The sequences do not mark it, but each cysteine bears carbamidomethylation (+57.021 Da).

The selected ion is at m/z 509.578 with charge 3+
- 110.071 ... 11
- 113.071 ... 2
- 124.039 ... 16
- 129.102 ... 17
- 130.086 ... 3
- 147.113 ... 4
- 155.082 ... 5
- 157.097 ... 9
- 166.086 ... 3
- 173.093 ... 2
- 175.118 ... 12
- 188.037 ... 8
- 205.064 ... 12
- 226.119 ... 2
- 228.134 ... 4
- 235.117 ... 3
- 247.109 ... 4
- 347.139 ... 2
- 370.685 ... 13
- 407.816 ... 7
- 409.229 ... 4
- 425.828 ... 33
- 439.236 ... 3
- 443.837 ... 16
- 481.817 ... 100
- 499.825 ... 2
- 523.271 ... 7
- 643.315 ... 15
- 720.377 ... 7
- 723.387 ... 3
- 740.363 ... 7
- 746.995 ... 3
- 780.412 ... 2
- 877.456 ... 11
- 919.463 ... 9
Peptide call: GM(+15.99)VM(+15.99)AQPGSINPHR (almost certain)
Modified residues: oxidation on M2 and oxidation on M4
Molecular formula: C62H103N21O20S2
Theoretical neutral mass: 1525.7130 Da
Explained intensity: 18%
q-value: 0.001
Precursor neutral mass: 1525.712 Da
Stretches of unproven order: G1-M2, V3-Q6, S9-I10, P12-H13
What each peak is: 110.07 imm H; 175.12 y1; 205.06 b2; 409.23 y3; 439.24 y8(2+); 523.27 y4; 723.39 y6; 780.41 y7; 877.46 y8

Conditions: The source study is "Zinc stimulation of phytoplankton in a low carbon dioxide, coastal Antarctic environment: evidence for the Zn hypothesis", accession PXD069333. Sample conditions: organism: marine phytoplankton community (marine metagenome); material: seawater particulate biomass on GFF filter; setting: coastal Antarctic surface ocean, shipboard incubation; treatment: iron + zinc. Enzyme: trypsin. Acquisition was done on Orbitrap Fusion.